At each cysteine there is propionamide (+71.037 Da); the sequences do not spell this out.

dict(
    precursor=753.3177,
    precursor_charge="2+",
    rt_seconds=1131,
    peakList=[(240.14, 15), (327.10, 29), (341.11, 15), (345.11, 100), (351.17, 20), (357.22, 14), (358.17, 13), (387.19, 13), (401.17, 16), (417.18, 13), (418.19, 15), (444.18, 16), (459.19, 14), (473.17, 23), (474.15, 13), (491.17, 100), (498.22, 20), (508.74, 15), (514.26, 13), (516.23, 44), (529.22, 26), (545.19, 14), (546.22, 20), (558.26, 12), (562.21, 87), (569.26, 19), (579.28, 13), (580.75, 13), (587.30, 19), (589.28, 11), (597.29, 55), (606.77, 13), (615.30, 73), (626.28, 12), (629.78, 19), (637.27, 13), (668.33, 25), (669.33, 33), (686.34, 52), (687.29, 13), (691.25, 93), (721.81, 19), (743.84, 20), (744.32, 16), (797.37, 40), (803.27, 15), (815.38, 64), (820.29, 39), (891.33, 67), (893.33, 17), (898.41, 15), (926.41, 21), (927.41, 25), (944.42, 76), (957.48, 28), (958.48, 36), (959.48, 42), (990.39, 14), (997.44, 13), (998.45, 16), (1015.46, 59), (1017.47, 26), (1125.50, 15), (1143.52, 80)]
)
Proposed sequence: EKEEVAEEAQS[Formyl]GGD
Certainty: probable
Modifications: formylation on S11 | Formula: C59H92N16O30 | Error: +2.9 ppm | Share of listed intensity explained: 70% | Cleavages seen: 9 of 13 | Protein match: Gamma-synuclein (SNCG, O76070) | Protein's organism: Homo sapiens | Precursor neutral mass: 1504.621 Da | Stretches of unproven order: E1-E3, G12-D14
Annotated peaks: 491.17 -> y5, 562.21 -> y6, 691.25 -> y7, 820.29 -> y8, 891.33 -> y9, 990.39 -> y10, 387.19 -> b3, 516.23 -> b4, 615.30 -> b5, 686.34 -> b6, 815.38 -> b7, 944.42 -> b8, 1015.46 -> b9, 1143.52 -> b10, 629.78 -> b11 2+, 345.11 -> y4-H2O, 473.17 -> y5-H2O, 474.15 -> y5-NH3, 545.19 -> y6-NH3, 803.27 -> y8-NH3, 240.14 -> b2-H2O, 498.22 -> b4-H2O, 597.29 -> b5-H2O, 668.33 -> b6-H2O, 797.37 -> b7-H2O, 926.41 -> b8-H2O, 997.44 -> b9-H2O, 1125.50 -> b10-H2O, 744.32 -> precursor-H2O 2+, 401.17 -> internal AEEA, 444.18 -> internal EAQS[Formyl], 927.41 -> b8-H2O isotope, 998.45 -> b9-H2O isotope

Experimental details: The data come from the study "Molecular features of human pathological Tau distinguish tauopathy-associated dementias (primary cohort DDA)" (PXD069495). The sample analysed here came from Homo sapiens. Sample details: material: cerebral cortex; clinical group: chronic traumatic encephalopathy; extract: sarkosyl-insoluble fraction. Digestion of the proteins employed trypsin. Instrument: timsTOF Pro.